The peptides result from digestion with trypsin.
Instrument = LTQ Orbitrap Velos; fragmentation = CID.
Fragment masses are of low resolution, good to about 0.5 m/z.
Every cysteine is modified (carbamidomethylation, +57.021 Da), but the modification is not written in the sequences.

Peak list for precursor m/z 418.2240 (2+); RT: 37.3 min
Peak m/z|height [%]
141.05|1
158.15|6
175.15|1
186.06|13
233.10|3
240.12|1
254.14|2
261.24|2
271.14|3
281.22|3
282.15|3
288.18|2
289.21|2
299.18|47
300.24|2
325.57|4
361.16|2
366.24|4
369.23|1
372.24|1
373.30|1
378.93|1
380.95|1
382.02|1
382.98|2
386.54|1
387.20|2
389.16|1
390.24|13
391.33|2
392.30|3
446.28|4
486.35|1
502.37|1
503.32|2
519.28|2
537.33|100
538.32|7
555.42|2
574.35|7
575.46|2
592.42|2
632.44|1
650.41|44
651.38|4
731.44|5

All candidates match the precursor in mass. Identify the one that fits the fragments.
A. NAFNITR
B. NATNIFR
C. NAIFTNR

The answer is C, NAIFTNR.

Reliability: 0.99
Fragment annotation: b2 at 186.06 | b3-H2O at 281.22 | b3-NH3 at 282.15 | y2 at 289.21 | b3 at 299.18 | y6^2 at 361.16 | y3 at 390.24 | y3+i at 391.33 | b4 at 446.28 | y4 at 537.33 | y4+i at 538.32 | y5 at 650.41 | y5+i at 651.38